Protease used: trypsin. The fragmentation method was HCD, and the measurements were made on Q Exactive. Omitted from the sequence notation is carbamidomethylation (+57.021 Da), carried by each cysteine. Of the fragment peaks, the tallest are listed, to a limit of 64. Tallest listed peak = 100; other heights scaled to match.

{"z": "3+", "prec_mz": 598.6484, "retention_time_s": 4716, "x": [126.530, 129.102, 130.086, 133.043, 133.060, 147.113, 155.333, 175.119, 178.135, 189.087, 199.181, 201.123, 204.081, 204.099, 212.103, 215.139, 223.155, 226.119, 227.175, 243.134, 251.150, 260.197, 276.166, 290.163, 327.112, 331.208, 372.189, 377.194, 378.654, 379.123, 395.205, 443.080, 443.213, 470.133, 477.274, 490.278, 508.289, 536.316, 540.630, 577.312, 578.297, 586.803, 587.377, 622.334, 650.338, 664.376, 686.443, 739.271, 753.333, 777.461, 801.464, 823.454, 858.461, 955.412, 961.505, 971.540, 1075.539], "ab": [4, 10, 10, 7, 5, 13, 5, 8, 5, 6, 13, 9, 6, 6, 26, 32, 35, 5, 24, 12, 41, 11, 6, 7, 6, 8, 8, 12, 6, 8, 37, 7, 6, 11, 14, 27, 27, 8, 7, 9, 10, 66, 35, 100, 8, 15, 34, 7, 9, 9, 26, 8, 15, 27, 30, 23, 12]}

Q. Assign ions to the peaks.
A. 147.113 -> y1 | 260.197 -> y2 | 587.377 -> y5 | 686.443 -> y6 | 801.464 -> y7 | 961.505 -> y8 | 1075.539 -> y9 | 586.803 -> y10++ | 251.150 -> b2 | 395.205 -> b4 | 508.289 -> b5 | 622.334 -> b6 | 129.102 -> y1-H2O | 130.086 -> y1-NH3 | 578.297 -> y10-NH3++ | 290.163 -> b3-H2O | 377.194 -> b4-H2O | 490.278 -> b5-H2O | 223.155 -> a2 | 201.123 -> internal SI | 212.103 -> internal NP | 372.189 -> internal GSIN | 443.213 -> internal DVVE | 133.043 -> imm C(cam)

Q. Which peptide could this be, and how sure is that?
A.
1. HIGSINPNCDVVEVIK [very high]

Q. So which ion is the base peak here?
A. m/z 622.334 is labelled b6, which refers to the first 6 residues (HIGSIN), charge 1+.

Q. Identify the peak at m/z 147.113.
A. The peak at m/z 147.113 comes from y1, that is, the last residue (K), charge 1+.